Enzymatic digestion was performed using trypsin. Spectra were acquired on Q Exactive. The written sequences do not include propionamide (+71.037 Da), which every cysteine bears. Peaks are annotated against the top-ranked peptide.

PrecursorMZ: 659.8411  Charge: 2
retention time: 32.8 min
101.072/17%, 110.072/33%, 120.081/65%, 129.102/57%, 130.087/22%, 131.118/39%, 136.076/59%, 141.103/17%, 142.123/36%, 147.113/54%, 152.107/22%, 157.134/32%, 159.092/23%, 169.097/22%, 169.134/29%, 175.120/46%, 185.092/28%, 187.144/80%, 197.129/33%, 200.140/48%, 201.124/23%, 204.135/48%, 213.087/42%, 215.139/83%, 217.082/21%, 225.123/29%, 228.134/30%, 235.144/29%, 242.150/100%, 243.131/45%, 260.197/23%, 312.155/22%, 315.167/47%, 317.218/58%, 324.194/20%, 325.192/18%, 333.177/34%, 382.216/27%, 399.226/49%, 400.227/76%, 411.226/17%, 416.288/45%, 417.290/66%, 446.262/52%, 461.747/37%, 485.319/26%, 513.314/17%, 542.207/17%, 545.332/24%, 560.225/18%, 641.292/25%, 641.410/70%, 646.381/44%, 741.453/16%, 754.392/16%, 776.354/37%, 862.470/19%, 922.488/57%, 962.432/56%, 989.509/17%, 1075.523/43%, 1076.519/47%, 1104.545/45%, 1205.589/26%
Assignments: 129.102 y1-H2O, 130.087 y1-NH3, 147.113 y1, 187.144 a2, 197.129 b2-H2O, 204.135 y2, 215.139 b2, 312.155 b3-H2O, 315.167 y3-H2O, 333.177 y3, 399.226 int VIEG, 446.262 y4, 542.207 b5-H2O, 545.332 y5, 560.225 b5, 646.381 y6, 741.453 y7-H2O, 989.509 y9, 1104.545 y10, 1205.589 y11
ID: LTDDDLTVIEGK (confidence 99%)
Modifications: none
Molecular formula: C56H95N13O23
Monoisotopic mass: 1317.6664 Da
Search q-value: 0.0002